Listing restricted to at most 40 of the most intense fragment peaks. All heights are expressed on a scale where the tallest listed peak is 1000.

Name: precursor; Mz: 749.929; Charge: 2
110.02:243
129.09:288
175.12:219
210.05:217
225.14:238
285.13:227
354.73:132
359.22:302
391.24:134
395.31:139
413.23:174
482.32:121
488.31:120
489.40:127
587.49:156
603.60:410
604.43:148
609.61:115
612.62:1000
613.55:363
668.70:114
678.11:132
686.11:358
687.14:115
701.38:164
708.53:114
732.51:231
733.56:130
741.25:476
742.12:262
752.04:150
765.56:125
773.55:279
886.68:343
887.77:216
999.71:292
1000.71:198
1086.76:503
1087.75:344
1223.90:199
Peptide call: KFHSLLNNSVALR
Confidence: very high, 99%
Other candidates: none close
Matched intensity: 62%
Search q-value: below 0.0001
From protein: Peroxiredoxin PRX3 (PRX3, A0A125YZK4)
Organism: Toxoplasma gondii
Measured neutral mass: 1497.843 Da
Residues whose order the peaks leave open: N7-V10, A11-L12
Fragment annotation: y11++ (612.62), y10 (1086.76), parent-H2O++ (741.25), y11-H2O++ (603.60), y12++ (686.11), y10 iso1 (1087.75), y8 (886.68), y3 (359.22), y9 (999.71), y7 (773.55), immonium H (110.02), y1 (175.12), y8 iso1 (887.77), y11 (1223.90), y9 iso1 (1000.71), b3 (413.23), b3-H2O (395.31), b4-H2O (482.32), b6-H2O (708.53)

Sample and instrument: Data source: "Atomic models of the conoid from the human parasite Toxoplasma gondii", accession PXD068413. Origin (species): Toxoplasma gondii. Protein cleavage by trypsin. Instrument used: Orbitrap Eclipse. Fragment masses are of low resolution, good to about 0.5 m/z.